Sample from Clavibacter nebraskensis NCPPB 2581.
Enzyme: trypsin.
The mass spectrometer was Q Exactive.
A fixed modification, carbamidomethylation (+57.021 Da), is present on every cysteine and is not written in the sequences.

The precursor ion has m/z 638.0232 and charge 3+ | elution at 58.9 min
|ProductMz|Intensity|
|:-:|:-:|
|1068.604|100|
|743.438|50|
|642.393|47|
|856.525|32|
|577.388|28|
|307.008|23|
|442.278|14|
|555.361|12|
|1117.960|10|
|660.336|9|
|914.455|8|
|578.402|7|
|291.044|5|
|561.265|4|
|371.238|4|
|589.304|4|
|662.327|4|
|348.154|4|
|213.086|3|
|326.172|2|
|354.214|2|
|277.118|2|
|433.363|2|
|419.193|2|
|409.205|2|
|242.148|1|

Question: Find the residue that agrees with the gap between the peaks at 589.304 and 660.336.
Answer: For a gap of 71.032, the match is alanine (A), with residue mass 71.037.

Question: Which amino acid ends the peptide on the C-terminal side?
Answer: R (arginine).

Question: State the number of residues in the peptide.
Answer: Number of residues: 19.

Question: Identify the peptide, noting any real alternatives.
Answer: FEAAVAALAPDLTSIAPVR, probability 0.99

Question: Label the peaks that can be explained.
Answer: 1068.604: y10+, 743.438: y7+, 642.393: y6+, 856.525: y8+, 442.278: y4+, 555.361: y5+, 660.336: b7+, 371.238: y3+, 589.304: b6+, 348.154: b3+, 213.086: int(PD), 326.172: int(PDL), 354.214: y3-NH3+, 277.118: b2+, 419.193: b4+, 242.148: int(AAV)

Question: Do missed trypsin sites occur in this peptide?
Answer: No site was missed.

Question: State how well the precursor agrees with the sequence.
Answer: The m/z should be 638.0228 in theory, so the error is +0.6 ppm.

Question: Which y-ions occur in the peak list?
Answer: y3, y4, y5, y6, y7, y8 and y10.

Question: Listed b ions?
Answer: b2, b3, b4, b6 and b7.